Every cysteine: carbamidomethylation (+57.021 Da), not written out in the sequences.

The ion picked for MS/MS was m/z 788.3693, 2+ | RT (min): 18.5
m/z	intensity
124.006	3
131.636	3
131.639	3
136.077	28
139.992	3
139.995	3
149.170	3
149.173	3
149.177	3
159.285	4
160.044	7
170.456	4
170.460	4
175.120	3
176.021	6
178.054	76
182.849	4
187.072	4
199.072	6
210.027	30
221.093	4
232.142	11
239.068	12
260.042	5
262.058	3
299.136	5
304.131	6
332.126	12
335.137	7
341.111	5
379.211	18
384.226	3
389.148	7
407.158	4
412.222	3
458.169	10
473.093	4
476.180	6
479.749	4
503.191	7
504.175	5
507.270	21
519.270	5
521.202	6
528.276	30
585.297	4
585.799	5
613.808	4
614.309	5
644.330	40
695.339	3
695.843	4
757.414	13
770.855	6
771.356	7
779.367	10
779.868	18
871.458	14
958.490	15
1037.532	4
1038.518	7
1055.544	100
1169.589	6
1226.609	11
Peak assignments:
136.08: immonium Y
175.12: y(1)
187.07: b(2)
221.09: GY internal
232.14: y(2)
299.14: NPS internal
332.13: b(3)-H2O
335.14: YGN internal
379.21: y(3)
389.15: b(4)-H2O
407.16: b(4)
412.22: PSNI internal
479.75: y(8)²⁺
503.19: b(5)-H2O
504.18: b(5)-NH3
507.27: y(4)
519.27: y(9)-H2O²⁺
521.20: b(5)
528.28: y(9)²⁺
585.30: y(10)²⁺
585.80: y(10)²⁺+i
613.81: y(11)²⁺
614.31: y(11)²⁺+i
644.33: y(5)
695.34: y(12)²⁺
695.84: y(12)²⁺+i
757.41: y(6)
779.37: p-H2O²⁺
779.87: p-H2O²⁺+i
871.46: y(7)
958.49: y(8)
1037.53: y(9)-H2O
1038.52: y(9)-NH3
1055.54: y(9)
1169.59: y(10)
1226.61: y(11)
Leading candidate: EGYGNPSNIHQFGR, 0.99
Formula: C68H98N22O22; Monoisotopic mass: 1574.7226 Da; Error: +0.9 ppm; Precursor neutral mass: 1574.724 Da

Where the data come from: This sample is of Candidatus Kuenenia stuttgartensis origin. Conditions of this sample: run type: fraction series; strain: CSTR1; material: cell extract; extract: size exclusion fraction F17 (0.5 mL); fraction: F17. The proteins were cleaved with trypsin. Instrument used: Orbitrap Fusion. Fragmentation used: HCD.